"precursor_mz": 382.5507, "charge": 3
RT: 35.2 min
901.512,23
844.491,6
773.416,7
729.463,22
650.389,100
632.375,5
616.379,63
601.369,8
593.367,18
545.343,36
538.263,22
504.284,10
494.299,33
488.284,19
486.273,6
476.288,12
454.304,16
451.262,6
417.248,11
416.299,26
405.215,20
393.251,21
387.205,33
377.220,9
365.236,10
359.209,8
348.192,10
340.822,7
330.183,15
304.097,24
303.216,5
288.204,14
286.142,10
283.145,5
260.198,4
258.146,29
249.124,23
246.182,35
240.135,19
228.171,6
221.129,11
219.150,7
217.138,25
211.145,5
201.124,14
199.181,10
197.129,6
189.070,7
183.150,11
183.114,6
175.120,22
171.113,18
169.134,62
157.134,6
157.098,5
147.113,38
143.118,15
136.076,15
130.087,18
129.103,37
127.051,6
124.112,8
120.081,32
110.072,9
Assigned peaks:
- y5, 616.379
- y1, 147.113
- y1-H2O, 129.103
- y4, 545.343
- y3, 416.299
- a2, 217.138
- int MGD, 304.097
- y8, 901.512
- y6, 729.463
- y1-NH3, 130.087
- y6++, 365.236
- int GDL, 286.142
- y7, 844.491
- y8++, 451.262
- y2, 303.216
Interpretation: LMGDLAQ(deam)LRK - high, 99%
Modifications: deamidation on Q7 | Calculated mass: 1144.6274 Da | Intensity explained: 30% | Cleavages seen: 8 of 9 | Order not fixed by the main ion series: L1-M2

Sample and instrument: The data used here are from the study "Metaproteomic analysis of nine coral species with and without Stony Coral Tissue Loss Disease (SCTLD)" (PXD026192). Coral skeleton with tissue was lysed in 5% SDS by brushing and tip sonication, then reduced (DTT), alkylated (CAA) and trypsin-digested on micro S-traps; label-free bottom-up LC-MS/MS on an Orbitrap Fusion Lumos. Experimental condition: organism: Pseudodiploria clivosa; material: coral nubbin (tissue with skeleton). Proteins were cut into peptides with trypsin. Acquisition instrument: Orbitrap Fusion Lumos.